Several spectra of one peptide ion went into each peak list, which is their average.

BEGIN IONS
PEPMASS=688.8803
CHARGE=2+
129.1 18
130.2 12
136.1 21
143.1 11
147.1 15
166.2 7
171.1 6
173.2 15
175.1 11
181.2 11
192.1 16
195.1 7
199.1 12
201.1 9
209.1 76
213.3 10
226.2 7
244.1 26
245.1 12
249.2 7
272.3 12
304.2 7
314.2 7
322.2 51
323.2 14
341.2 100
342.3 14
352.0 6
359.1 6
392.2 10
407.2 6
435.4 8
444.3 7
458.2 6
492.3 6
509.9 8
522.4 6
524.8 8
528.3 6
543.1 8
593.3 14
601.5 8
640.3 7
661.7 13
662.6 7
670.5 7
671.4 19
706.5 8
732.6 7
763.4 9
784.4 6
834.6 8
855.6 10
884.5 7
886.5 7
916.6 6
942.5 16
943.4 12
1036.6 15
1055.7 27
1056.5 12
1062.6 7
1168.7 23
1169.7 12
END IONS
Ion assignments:
147.1  y1
244.1  y2
341.2  y3
543.1  y5
671.4  y6
784.4  y7
855.6  y8
942.5  y9
1055.7  y10
528.3  y10++
1168.7  y11
209.1  b2
322.2  b3
435.4  b4
522.4  b5
593.3  b6
706.5  b7
834.6  b8
1036.6  b10
129.1  y1-H2O
226.2  y2-H2O
192.1  b2-NH3
304.2  b3-H2O
181.2  a2
407.2  a4
943.4  y9 isotope
1056.5  y10 isotope
1169.7  y11 isotope
Candidate: AHLLSALQSDPPK
Certainty: 0.99
Next best: none
Chemical formula: C61H101N17O19
Monoisotopic mass: 1375.7460 Da
Matched intensity: 62%
Order not fixed by the main ion series: A1-H2, S9-D10

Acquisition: Organism: Zea mays. Spectra were acquired by HCD fragmentation. Fragment masses are of low resolution, good to about 0.5 m/z.